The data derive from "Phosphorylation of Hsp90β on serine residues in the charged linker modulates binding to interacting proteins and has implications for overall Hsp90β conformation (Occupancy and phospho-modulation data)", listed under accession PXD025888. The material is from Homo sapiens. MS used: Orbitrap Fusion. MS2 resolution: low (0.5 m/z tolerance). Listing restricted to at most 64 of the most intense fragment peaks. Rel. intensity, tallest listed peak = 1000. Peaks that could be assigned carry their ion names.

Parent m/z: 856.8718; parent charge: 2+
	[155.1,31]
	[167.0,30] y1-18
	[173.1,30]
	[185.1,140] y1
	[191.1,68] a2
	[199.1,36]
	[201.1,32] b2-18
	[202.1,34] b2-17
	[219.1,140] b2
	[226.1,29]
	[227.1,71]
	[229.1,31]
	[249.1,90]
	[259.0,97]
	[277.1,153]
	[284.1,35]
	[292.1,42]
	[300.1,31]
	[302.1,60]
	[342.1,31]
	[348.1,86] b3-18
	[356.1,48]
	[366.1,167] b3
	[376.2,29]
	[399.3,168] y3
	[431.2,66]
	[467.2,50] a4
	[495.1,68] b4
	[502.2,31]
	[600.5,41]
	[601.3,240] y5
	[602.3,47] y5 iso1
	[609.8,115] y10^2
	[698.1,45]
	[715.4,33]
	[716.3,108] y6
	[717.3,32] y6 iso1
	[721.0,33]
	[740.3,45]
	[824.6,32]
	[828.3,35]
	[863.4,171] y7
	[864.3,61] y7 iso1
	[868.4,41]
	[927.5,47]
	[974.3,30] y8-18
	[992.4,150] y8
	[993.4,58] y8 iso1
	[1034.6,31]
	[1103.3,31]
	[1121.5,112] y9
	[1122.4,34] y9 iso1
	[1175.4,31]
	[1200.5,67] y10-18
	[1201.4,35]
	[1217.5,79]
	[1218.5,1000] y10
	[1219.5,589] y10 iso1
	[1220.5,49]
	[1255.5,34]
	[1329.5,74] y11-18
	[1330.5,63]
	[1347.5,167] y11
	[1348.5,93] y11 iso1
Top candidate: FAM[+15.9949]EPEEFDSDTLR[+10.0083] 99%
PTMs: oxidation on M3 and a heavy SILAC label on R14 | Bonds covered: 10 of 13 | Protein: Protein disulfide-isomerase A4 (PDIA4, P13667) | Taxon: Homo sapiens | Observed mass: 1711.729 Da | Stretches of unproven order: F1-A2, S10-D11, T12-L13